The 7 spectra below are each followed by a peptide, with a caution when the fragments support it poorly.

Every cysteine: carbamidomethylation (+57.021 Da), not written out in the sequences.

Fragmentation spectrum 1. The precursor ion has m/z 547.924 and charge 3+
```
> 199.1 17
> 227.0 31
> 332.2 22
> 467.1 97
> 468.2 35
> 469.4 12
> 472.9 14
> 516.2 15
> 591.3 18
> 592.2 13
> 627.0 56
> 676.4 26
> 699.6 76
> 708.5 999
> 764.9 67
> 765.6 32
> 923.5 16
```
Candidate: ILYAM[Oxidation]HTDGNTFDK, probability 90%
Modified residues: oxidation on M5; Theoretical neutral mass: 1640.7505 Da; Backbone bonds with an ion: 3 of 13
Identified fragments:
```
> 199.1 17 (unknown)
> 227.0 31 (b2)
> 332.2 22 (unknown)
> 467.1 97 (y12-NH3+++)
> 468.2 35 (unknown)
> 469.4 12 (unknown)
> 472.9 14 (unknown)
> 516.2 15 (unknown)
> 591.3 18 (unknown)
> 592.2 13 (unknown)
> 627.0 56 (y11++)
> 676.4 26 (unknown)
> 699.6 76 (y12-H2O++)
> 708.5 999 (y12++)
> 764.9 67 (y13++)
> 765.6 32 (unknown)
> 923.5 16 (unknown)
```

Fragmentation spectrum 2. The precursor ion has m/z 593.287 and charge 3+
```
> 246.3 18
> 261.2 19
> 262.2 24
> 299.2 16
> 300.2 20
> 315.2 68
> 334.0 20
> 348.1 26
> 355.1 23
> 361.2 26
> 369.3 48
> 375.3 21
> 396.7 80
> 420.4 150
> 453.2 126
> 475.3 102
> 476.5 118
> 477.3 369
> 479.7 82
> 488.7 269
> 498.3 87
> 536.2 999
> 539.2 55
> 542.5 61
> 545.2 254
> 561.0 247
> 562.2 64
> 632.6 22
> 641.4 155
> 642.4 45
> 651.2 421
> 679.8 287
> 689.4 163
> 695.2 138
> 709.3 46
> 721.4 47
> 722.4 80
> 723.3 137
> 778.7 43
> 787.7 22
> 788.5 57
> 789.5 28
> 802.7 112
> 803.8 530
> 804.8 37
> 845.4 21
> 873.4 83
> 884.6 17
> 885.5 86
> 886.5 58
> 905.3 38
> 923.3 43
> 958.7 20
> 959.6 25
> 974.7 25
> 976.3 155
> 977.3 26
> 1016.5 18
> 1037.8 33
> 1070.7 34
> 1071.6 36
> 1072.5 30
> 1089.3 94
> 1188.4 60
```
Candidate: NM[Oxidation]DGNM[Oxidation]PLALVIGSEGK, probability 99%
Modified residues: oxidation on M2 and oxidation on M6; Theoretical neutral mass: 1776.8386 Da; Backbone bonds with an ion: 10 of 16
Identified fragments:
```
> 246.3 18 (unknown)
> 261.2 19 (unknown)
> 262.2 24 (b2)
> 299.2 16 (unknown)
> 300.2 20 (unknown)
> 315.2 68 (y3-H2O)
> 334.0 20 (unknown)
> 348.1 26 (unknown)
> 355.1 23 (unknown)
> 361.2 26 (unknown)
> 369.3 48 (unknown)
> 375.3 21 (unknown)
> 396.7 80 (b7++)
> 420.4 150 (y4)
> 453.2 126 (b8++)
> 475.3 102 (unknown)
> 476.5 118 (unknown)
> 477.3 369 (y5)
> 479.7 82 (b9-H2O++)
> 488.7 269 (b9++)
> 498.3 87 (unknown)
> 536.2 999 (b10-H2O++)
> 539.2 55 (unknown)
> 542.5 61 (y11++)
> 545.2 254 (b10++)
> 561.0 247 (unknown)
> 562.2 64 (unknown)
> 632.6 22 (unknown)
> 641.4 155 (unknown)
> 642.4 45 (unknown)
> 651.2 421 (b12++)
> 679.8 287 (b13++)
> 689.4 163 (y7)
> 695.2 138 (b6)
> 709.3 46 (unknown)
> 721.4 47 (unknown)
> 722.4 80 (unknown)
> 723.3 137 (b14++)
> 778.7 43 (unknown)
> 787.7 22 (unknown)
> 788.5 57 (unknown)
> 789.5 28 (unknown)
> 802.7 112 (unknown)
> 803.8 530 (unknown)
> 804.8 37 (unknown)
> 845.4 21 (unknown)
> 873.4 83 (y9)
> 884.6 17 (unknown)
> 885.5 86 (unknown)
> 886.5 58 (unknown)
> 905.3 38 (b8)
> 923.3 43 (unknown)
> 958.7 20 (unknown)
> 959.6 25 (unknown)
> 974.7 25 (unknown)
> 976.3 155 (b9)
> 977.3 26 (b9 13C)
> 1016.5 18 (unknown)
> 1037.8 33 (unknown)
> 1070.7 34 (unknown)
> 1071.6 36 (unknown)
> 1072.5 30 (unknown)
> 1089.3 94 (b10)
> 1188.4 60 (b11)
```

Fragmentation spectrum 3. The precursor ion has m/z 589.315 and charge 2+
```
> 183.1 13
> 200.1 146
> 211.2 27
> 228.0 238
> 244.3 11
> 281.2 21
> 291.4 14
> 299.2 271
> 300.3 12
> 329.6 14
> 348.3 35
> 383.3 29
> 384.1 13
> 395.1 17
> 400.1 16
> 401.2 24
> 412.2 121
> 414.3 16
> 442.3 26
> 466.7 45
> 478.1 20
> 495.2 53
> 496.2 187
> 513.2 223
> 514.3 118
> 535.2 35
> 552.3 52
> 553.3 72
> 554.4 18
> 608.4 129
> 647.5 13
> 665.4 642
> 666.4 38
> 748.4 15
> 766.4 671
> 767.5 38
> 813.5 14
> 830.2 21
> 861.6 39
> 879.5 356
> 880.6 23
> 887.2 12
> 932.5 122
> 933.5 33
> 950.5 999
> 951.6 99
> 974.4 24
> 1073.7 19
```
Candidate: NIALTGPYGSGK, probability 99%
Modified residues: none; Theoretical neutral mass: 1176.6139 Da; Backbone bonds with an ion: 7 of 11
Identified fragments:
```
> 183.1 13 (unknown)
> 200.1 146 (a2)
> 211.2 27 (b2-NH3)
> 228.0 238 (b2)
> 244.3 11 (unknown)
> 281.2 21 (b3-H2O)
> 291.4 14 (unknown)
> 299.2 271 (b3)
> 300.3 12 (unknown)
> 329.6 14 (unknown)
> 348.3 35 (y4)
> 383.3 29 (unknown)
> 384.1 13 (unknown)
> 395.1 17 (unknown)
> 400.1 16 (unknown)
> 401.2 24 (unknown)
> 412.2 121 (b4)
> 414.3 16 (unknown)
> 442.3 26 (unknown)
> 466.7 45 (y10-H2O++)
> 478.1 20 (unknown)
> 495.2 53 (b5-H2O)
> 496.2 187 (b5-NH3)
> 513.2 223 (b5)
> 514.3 118 (unknown)
> 535.2 35 (unknown)
> 552.3 52 (b6-H2O)
> 553.3 72 (b6-NH3)
> 554.4 18 (b6-NH3 13C)
> 608.4 129 (y6)
> 647.5 13 (unknown)
> 665.4 642 (y7)
> 666.4 38 (y7 13C)
> 748.4 15 (unknown)
> 766.4 671 (y8)
> 767.5 38 (y8 13C)
> 813.5 14 (unknown)
> 830.2 21 (unknown)
> 861.6 39 (y9-H2O)
> 879.5 356 (y9)
> 880.6 23 (y9 13C)
> 887.2 12 (unknown)
> 932.5 122 (y10-H2O)
> 933.5 33 (unknown)
> 950.5 999 (y10)
> 951.6 99 (y10 13C)
> 974.4 24 (b10)
> 1073.7 19 (unknown)
```

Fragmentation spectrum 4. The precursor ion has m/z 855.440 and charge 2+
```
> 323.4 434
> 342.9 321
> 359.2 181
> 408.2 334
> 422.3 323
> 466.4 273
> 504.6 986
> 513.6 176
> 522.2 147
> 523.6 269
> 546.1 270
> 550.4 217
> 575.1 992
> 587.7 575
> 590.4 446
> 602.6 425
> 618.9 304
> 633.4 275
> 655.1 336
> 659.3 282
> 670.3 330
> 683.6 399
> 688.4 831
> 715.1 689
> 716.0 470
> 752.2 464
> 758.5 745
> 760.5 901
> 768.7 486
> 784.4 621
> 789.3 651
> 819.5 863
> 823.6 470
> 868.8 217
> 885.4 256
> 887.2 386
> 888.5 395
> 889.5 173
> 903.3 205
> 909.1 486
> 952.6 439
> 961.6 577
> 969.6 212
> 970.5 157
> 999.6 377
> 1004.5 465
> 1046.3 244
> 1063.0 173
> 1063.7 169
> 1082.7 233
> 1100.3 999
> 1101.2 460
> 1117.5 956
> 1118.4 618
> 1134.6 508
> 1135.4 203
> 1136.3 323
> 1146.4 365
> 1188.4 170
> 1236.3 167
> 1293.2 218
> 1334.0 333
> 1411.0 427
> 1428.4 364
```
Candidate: TASTNTM[Oxidation]VVTIAQQTK, probability 90%
Modified residues: oxidation on M7; Theoretical neutral mass: 1708.8666 Da; Backbone bonds with an ion: 5 of 15
Identified fragments:
```
> 323.4 434 (unknown)
> 342.9 321 (unknown)
> 359.2 181 (y3-NH3)
> 408.2 334 (unknown)
> 422.3 323 (unknown)
> 466.4 273 (unknown)
> 504.6 986 (unknown)
> 513.6 176 (unknown)
> 522.2 147 (unknown)
> 523.6 269 (unknown)
> 546.1 270 (unknown)
> 550.4 217 (unknown)
> 575.1 992 (y5)
> 587.7 575 (unknown)
> 590.4 446 (unknown)
> 602.6 425 (unknown)
> 618.9 304 (unknown)
> 633.4 275 (unknown)
> 655.1 336 (unknown)
> 659.3 282 (unknown)
> 670.3 330 (unknown)
> 683.6 399 (unknown)
> 688.4 831 (y6)
> 715.1 689 (unknown)
> 716.0 470 (unknown)
> 752.2 464 (unknown)
> 758.5 745 (unknown)
> 760.5 901 (unknown)
> 768.7 486 (unknown)
> 784.4 621 (unknown)
> 789.3 651 (y7)
> 819.5 863 (unknown)
> 823.6 470 (unknown)
> 868.8 217 (unknown)
> 885.4 256 (unknown)
> 887.2 386 (unknown)
> 888.5 395 (y8)
> 889.5 173 (y8 13C)
> 903.3 205 (b9-H2O)
> 909.1 486 (unknown)
> 952.6 439 (unknown)
> 961.6 577 (unknown)
> 969.6 212 (y9-H2O)
> 970.5 157 (y9-H2O 13C)
> 999.6 377 (unknown)
> 1004.5 465 (unknown)
> 1046.3 244 (unknown)
> 1063.0 173 (unknown)
> 1063.7 169 (unknown)
> 1082.7 233 (unknown)
> 1100.3 999 (unknown)
> 1101.2 460 (unknown)
> 1117.5 956 (unknown)
> 1118.4 618 (unknown)
> 1134.6 508 (y10)
> 1135.4 203 (unknown)
> 1136.3 323 (unknown)
> 1146.4 365 (unknown)
> 1188.4 170 (b12-H2O)
> 1236.3 167 (unknown)
> 1293.2 218 (unknown)
> 1334.0 333 (unknown)
> 1411.0 427 (unknown)
> 1428.4 364 (unknown)
```

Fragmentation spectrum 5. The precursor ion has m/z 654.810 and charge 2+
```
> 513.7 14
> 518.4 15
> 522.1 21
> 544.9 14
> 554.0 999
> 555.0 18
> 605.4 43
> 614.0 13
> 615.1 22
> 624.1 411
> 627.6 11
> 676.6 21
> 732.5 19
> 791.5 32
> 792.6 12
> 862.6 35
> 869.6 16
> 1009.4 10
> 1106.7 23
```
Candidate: no peptide assigned

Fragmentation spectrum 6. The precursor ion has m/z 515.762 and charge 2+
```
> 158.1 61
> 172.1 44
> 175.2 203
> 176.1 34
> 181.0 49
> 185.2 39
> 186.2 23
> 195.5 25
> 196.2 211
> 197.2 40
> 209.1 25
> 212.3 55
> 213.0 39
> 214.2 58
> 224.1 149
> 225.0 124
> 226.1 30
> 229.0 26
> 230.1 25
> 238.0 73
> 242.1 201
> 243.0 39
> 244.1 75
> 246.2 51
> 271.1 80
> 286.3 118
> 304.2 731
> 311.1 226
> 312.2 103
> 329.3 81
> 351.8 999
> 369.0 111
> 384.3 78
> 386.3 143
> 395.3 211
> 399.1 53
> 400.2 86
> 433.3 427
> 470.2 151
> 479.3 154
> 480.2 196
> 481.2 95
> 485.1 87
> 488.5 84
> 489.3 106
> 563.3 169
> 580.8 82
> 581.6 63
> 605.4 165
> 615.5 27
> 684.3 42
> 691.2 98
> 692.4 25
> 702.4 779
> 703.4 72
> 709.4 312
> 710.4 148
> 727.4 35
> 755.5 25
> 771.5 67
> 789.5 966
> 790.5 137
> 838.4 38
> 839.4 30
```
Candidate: QLSPTAEER, probability 99%
Modified residues: none; Theoretical neutral mass: 1029.5091 Da; Backbone bonds with an ion: 6 of 8
Identified fragments:
```
> 158.1 61 (unknown)
> 172.1 44 (unknown)
> 175.2 203 (y1)
> 176.1 34 (unknown)
> 181.0 49 (unknown)
> 185.2 39 (unknown)
> 186.2 23 (unknown)
> 195.5 25 (unknown)
> 196.2 211 (unknown)
> 197.2 40 (unknown)
> 209.1 25 (unknown)
> 212.3 55 (unknown)
> 213.0 39 (unknown)
> 214.2 58 (a2)
> 224.1 149 (unknown)
> 225.0 124 (unknown)
> 226.1 30 (unknown)
> 229.0 26 (unknown)
> 230.1 25 (unknown)
> 238.0 73 (unknown)
> 242.1 201 (b2)
> 243.0 39 (unknown)
> 244.1 75 (unknown)
> 246.2 51 (unknown)
> 271.1 80 (unknown)
> 286.3 118 (y2-H2O)
> 304.2 731 (y2)
> 311.1 226 (unknown)
> 312.2 103 (unknown)
> 329.3 81 (b3)
> 351.8 999 (y6++)
> 369.0 111 (unknown)
> 384.3 78 (unknown)
> 386.3 143 (unknown)
> 395.3 211 (y7++)
> 399.1 53 (unknown)
> 400.2 86 (unknown)
> 433.3 427 (y3)
> 470.2 151 (unknown)
> 479.3 154 (unknown)
> 480.2 196 (unknown)
> 481.2 95 (unknown)
> 485.1 87 (unknown)
> 488.5 84 (unknown)
> 489.3 106 (unknown)
> 563.3 169 (unknown)
> 580.8 82 (unknown)
> 581.6 63 (unknown)
> 605.4 165 (y5)
> 615.5 27 (unknown)
> 684.3 42 (y6-H2O)
> 691.2 98 (unknown)
> 692.4 25 (unknown)
> 702.4 779 (y6)
> 703.4 72 (y6 13C)
> 709.4 312 (b7-H2O)
> 710.4 148 (unknown)
> 727.4 35 (b7)
> 755.5 25 (unknown)
> 771.5 67 (y7-H2O)
> 789.5 966 (y7)
> 790.5 137 (y7 13C)
> 838.4 38 (b8-H2O)
> 839.4 30 (unknown)
```

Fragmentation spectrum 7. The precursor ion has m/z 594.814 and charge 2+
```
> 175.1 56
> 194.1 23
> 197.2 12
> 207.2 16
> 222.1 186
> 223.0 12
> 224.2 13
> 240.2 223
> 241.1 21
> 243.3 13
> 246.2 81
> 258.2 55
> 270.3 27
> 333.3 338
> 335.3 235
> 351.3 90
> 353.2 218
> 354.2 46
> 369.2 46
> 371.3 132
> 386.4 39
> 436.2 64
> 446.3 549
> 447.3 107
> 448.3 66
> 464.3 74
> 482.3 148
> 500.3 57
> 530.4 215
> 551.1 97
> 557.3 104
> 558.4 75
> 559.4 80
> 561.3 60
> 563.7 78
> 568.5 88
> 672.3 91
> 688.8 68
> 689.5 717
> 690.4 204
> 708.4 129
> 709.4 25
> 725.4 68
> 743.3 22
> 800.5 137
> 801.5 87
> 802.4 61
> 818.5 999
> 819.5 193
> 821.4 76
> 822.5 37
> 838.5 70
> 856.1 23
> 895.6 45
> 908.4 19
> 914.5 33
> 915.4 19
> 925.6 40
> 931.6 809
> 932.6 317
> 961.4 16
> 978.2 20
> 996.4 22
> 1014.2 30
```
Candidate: EKIENELSAR, probability 99%
Modified residues: none; Theoretical neutral mass: 1187.6146 Da; Backbone bonds with an ion: 8 of 9
Identified fragments:
```
> 175.1 56 (y1)
> 194.1 23 (unknown)
> 197.2 12 (unknown)
> 207.2 16 (unknown)
> 222.1 186 (unknown)
> 223.0 12 (unknown)
> 224.2 13 (unknown)
> 240.2 223 (b2-H2O)
> 241.1 21 (unknown)
> 243.3 13 (unknown)
> 246.2 81 (y2)
> 258.2 55 (b2)
> 270.3 27 (unknown)
> 333.3 338 (y3)
> 335.3 235 (unknown)
> 351.3 90 (unknown)
> 353.2 218 (b3-H2O)
> 354.2 46 (unknown)
> 369.2 46 (unknown)
> 371.3 132 (b3)
> 386.4 39 (unknown)
> 436.2 64 (unknown)
> 446.3 549 (y4)
> 447.3 107 (y4 13C)
> 448.3 66 (unknown)
> 464.3 74 (unknown)
> 482.3 148 (b4-H2O)
> 500.3 57 (b4)
> 530.4 215 (y9++)
> 551.1 97 (unknown)
> 557.3 104 (y5-H2O)
> 558.4 75 (unknown)
> 559.4 80 (unknown)
> 561.3 60 (unknown)
> 563.7 78 (unknown)
> 568.5 88 (unknown)
> 672.3 91 (unknown)
> 688.8 68 (unknown)
> 689.5 717 (y6)
> 690.4 204 (y6 13C)
> 708.4 129 (unknown)
> 709.4 25 (unknown)
> 725.4 68 (b6-H2O)
> 743.3 22 (b6)
> 800.5 137 (y7-H2O)
> 801.5 87 (y7-H2O 13C)
> 802.4 61 (unknown)
> 818.5 999 (y7)
> 819.5 193 (y7 13C)
> 821.4 76 (unknown)
> 822.5 37 (unknown)
> 838.5 70 (b7-H2O)
> 856.1 23 (unknown)
> 895.6 45 (unknown)
> 908.4 19 (unknown)
> 914.5 33 (y8-NH3)
> 915.4 19 (y8-NH3 13C)
> 925.6 40 (b8-H2O)
> 931.6 809 (y8)
> 932.6 317 (y8 13C)
> 961.4 16 (unknown)
> 978.2 20 (unknown)
> 996.4 22 (unknown)
> 1014.2 30 (unknown)
```

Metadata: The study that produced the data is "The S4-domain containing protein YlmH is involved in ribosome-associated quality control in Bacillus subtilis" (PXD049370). Sampled organism(s): Bacillus subtilis subsp. subtilis str. 168. The study looks for new ribosome rescue factors in Bacillus subtilis and identifies YlmH as a ribosome-associated quality control factor. Proteomics of anti-FLAG pull-downs (YlmH-FLAG, other tagged proteins and an untagged control) confirmed that YlmH co-purifies with 50S ribosomal subunit proteins. Cleaved with trypsin. Acquired on Q Exactive Plus. Fragments were measured at unit resolution, so match them within 0.5 m/z.